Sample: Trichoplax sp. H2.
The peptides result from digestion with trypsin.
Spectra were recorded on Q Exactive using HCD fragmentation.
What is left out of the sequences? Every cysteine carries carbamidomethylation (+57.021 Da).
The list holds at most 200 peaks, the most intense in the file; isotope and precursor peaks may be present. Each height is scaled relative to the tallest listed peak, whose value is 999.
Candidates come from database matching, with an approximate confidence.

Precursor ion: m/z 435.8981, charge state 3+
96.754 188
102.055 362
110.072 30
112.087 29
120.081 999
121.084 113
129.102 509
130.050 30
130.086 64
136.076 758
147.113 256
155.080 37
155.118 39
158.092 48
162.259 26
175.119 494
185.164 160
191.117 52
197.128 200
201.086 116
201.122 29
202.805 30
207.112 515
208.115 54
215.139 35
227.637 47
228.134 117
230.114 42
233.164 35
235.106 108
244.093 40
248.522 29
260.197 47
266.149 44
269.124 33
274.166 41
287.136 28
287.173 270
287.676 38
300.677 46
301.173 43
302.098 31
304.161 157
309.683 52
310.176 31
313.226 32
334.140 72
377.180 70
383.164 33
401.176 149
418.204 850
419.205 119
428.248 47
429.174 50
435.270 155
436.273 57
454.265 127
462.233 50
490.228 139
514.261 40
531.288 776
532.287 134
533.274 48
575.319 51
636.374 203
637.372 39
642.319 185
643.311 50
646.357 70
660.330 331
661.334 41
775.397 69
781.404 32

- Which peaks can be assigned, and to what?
  175.119 → y1 +R
304.161 → y2 +E
418.204 → y3 +N
531.288 → y4 +L
266.149 → y4^2
660.330 → y5 +E
313.226 → b3 +IKA
428.248 → b4 +D
575.319 → b5 +F
646.357 → b6 +A
775.397 → b7 +E
158.092 → y1-NH3
287.136 → y2-NH3
401.176 → y3-NH3
514.261 → y4-NH3
642.319 → y5-H2O
201.086 → internal-AE
228.134 → internal-LN
244.093 → internal-NE
334.140 → internal-ADF
462.233 → internal-KADF
102.055 → imm. E
112.087 → imm. R-NH3
120.081 → imm. F
121.084 → imm. F 13C
419.205 → y3 13C
532.287 → y4 13C
661.334 → y5 13C

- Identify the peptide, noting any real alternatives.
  {"IKADFAELNER": "confident"}

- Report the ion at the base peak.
  The ion at m/z 120.081 is imm. F, corresponding to the immonium ion of phenylalanine.